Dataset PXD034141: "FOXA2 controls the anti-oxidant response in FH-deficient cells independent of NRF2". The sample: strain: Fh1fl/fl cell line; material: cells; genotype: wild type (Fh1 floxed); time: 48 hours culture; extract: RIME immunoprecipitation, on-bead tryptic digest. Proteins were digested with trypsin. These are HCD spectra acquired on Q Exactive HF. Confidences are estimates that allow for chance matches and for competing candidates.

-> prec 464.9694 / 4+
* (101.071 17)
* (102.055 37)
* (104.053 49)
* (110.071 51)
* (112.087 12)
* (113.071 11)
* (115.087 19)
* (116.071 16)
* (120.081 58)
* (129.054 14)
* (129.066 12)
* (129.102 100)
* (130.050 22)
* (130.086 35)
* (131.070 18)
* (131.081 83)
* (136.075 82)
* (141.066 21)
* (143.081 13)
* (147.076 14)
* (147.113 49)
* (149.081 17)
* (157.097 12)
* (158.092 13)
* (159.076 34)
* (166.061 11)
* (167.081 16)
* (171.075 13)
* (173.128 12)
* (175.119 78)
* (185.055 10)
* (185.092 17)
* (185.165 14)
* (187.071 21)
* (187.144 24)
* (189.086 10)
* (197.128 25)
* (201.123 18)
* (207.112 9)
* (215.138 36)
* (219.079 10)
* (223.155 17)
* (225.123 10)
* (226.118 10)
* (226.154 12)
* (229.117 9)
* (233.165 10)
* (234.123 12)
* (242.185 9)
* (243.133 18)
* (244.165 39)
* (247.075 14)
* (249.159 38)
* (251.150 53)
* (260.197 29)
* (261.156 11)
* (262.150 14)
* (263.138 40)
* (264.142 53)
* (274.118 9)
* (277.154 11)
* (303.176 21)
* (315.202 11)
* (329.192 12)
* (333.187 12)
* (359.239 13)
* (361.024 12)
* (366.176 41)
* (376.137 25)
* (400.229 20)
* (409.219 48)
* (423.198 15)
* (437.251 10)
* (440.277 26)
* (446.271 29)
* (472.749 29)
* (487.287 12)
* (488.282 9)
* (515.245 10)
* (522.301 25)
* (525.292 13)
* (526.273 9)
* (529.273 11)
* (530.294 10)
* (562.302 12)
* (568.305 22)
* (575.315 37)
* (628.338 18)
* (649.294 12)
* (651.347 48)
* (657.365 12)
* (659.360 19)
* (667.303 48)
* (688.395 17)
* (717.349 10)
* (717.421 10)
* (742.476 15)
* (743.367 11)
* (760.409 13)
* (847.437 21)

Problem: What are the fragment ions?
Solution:
175.119,y1
262.150,y2
409.219,y3
522.301,y4
659.360,y5
760.409,y6
847.437,y7
472.749,y8^2+
251.150,b2
366.176,b3
667.303,b6
158.092,y1-NH3
649.294,b6-H2O
223.155,a2
423.198,int PSTH
104.053,imm. M
110.071,imm. H
112.087,imm. R-NH3
120.081,imm. F

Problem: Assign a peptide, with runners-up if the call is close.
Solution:
- LHDVSDMDPSTHIFSR: secure

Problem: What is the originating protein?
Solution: TBC1 domain family member 31 (Tbc1d31, Q6NXY1), residues 941 to 956.

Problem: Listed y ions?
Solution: y1, y2, y3, y4, y5, y6, y7 and y8.